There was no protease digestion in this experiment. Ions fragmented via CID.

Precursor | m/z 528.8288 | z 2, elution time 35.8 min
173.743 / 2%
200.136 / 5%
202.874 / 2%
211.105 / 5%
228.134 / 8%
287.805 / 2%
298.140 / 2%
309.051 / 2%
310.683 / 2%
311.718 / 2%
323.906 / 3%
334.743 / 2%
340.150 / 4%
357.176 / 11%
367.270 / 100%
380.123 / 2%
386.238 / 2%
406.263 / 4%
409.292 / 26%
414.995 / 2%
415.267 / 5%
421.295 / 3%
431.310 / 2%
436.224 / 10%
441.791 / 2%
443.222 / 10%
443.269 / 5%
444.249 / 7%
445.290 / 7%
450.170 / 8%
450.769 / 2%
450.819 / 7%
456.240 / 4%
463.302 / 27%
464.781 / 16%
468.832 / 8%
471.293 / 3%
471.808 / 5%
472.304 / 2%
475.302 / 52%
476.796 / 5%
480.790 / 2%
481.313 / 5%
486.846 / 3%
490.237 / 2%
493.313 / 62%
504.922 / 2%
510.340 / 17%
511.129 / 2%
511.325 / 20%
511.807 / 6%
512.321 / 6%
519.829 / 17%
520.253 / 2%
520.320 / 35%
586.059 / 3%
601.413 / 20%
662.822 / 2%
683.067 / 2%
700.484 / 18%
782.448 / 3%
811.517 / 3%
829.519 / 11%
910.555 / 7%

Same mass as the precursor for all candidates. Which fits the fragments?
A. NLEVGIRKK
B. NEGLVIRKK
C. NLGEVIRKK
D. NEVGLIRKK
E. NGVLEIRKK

Candidate A: NLEVGIRKK.

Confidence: 0.99
Identified fragments: 520.320 -> parent-NH3++, 463.302 -> y(8)-NH3++, 601.413 -> y(5), 700.484 -> y(6), 519.829 -> parent-H2O++, 357.176 -> b(3), 829.519 -> y(7), 228.134 -> b(2), 910.555 -> b(8), 471.808 -> y(8)++, 415.267 -> y(7)++, 200.136 -> a(2), 211.105 -> b(2)-NH3, 340.150 -> b(3)-NH3, 406.263 -> y(7)-H2O++, 456.240 -> b(4), 811.517 -> y(7)-H2O, 782.448 -> b(7), 431.310 -> y(3)